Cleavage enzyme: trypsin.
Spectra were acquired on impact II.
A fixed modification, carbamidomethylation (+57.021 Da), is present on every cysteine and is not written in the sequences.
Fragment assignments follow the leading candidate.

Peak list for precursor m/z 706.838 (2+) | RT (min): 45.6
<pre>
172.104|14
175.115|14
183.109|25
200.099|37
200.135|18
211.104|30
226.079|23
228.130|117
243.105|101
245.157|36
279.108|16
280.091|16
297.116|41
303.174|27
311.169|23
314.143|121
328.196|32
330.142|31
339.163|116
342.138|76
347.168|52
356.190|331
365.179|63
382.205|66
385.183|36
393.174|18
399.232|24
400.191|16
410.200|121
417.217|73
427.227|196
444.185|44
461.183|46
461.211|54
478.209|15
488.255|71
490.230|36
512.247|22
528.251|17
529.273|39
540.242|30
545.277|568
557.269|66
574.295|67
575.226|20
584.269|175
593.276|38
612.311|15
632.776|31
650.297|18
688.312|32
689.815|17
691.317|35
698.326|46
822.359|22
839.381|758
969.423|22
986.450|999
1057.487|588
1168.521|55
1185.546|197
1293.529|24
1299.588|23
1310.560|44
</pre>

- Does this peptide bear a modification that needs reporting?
  None to report.

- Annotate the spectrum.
  y2 (303.17), y3 (417.22), y4 (488.26), y5 (545.28), y7 (839.38), y8 (986.45), y9 (1057.49), y10 (1185.55), y10++ (593.28), y11 (1299.59), y11++ (650.30), b2 (228.13), b3 (356.19), b4 (427.23), b5 (574.30), y3-NH3 (400.19), y5-NH3 (528.25), y6-NH3 (691.32), y7-NH3 (822.36), y8-NH3 (969.42), y10-NH3 (1168.52), b2-NH3 (211.10), b3-NH3 (339.16), b4-NH3 (410.20), b5-NH3 (557.27), b6-NH3 (688.31), a3 (328.20), a4 (399.23), prec-NH3++ (698.33), internal NQA (314.14), internal QAF (347.17), internal NQAF (461.21), internal QAFM (478.21)

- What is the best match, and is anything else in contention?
  LNQAFMYGANQR
Certainty: secure
Runners-up: nothing close